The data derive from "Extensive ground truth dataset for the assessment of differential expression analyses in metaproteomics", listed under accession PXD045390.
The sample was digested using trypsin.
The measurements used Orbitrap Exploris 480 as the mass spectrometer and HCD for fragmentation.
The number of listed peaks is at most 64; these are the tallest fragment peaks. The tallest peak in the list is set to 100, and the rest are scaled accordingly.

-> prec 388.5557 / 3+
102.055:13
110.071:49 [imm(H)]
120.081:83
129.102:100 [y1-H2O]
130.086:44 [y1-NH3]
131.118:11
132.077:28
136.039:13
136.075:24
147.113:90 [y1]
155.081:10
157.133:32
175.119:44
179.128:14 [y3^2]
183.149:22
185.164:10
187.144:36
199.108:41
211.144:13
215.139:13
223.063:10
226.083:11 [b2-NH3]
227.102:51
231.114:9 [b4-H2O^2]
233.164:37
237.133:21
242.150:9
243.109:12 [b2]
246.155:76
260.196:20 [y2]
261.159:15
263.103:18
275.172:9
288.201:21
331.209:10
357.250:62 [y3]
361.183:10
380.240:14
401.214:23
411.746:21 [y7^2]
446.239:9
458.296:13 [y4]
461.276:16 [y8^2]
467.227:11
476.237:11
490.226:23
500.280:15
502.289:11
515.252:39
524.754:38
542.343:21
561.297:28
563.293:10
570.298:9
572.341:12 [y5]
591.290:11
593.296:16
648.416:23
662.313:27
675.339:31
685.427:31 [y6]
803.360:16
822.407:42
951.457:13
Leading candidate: NQVHLNTPIK (secure)
Explained intensity: 31%
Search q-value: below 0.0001
Probably mixed in: IPEFGKEDAR, charge 3, m/z 387.87; its peaks: y1 175.119; b2 211.144; y2 246.155; y3 361.183; y4 490.226; y6 675.339; y7 822.407; y8 951.457